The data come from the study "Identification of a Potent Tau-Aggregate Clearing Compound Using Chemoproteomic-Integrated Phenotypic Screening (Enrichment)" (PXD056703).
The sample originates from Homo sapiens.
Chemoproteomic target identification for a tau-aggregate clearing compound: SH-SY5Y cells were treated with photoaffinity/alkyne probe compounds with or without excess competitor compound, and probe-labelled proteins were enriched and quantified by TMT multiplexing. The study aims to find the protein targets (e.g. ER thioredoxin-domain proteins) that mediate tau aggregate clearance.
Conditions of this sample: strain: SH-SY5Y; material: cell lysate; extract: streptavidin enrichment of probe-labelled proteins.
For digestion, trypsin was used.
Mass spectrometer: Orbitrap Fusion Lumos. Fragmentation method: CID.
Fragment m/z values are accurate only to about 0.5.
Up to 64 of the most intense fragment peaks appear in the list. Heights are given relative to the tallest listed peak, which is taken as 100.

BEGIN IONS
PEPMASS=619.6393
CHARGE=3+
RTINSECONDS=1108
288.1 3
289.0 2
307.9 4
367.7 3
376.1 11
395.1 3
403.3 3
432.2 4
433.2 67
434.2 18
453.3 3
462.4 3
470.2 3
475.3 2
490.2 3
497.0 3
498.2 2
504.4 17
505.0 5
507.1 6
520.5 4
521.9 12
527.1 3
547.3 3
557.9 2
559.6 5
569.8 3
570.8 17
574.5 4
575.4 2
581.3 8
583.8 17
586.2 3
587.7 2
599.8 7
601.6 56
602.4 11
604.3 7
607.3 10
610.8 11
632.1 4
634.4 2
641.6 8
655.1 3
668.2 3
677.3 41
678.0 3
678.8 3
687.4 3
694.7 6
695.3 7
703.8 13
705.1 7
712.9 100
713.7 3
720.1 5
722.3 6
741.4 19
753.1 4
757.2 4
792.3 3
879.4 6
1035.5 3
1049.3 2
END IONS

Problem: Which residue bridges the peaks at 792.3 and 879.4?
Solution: For a gap of 87.1, the match is serine (S), with residue mass 87.0.

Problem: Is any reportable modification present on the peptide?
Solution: Yes, it is modified: a TMT 6/10/11-plex tag on K19.

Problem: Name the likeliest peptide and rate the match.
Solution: EGTGSTATSSSSTAGAAGK[TMT6plex] (high)

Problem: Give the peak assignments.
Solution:
376.1  y1
433.2  y2
504.4  y3
288.1  b3
432.2  b5
604.3  b7
792.3  b9
879.4  b10
677.3  b16++
712.9  b17++
741.4  b18++
703.8  b17-H2O++
434.2  y2 isotope

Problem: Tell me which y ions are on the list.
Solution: y1, y2 and y3.

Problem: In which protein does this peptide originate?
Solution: Eukaryotic translation initiation factor 3 subunit H (EIF3H, O15372), residues 6 to 24.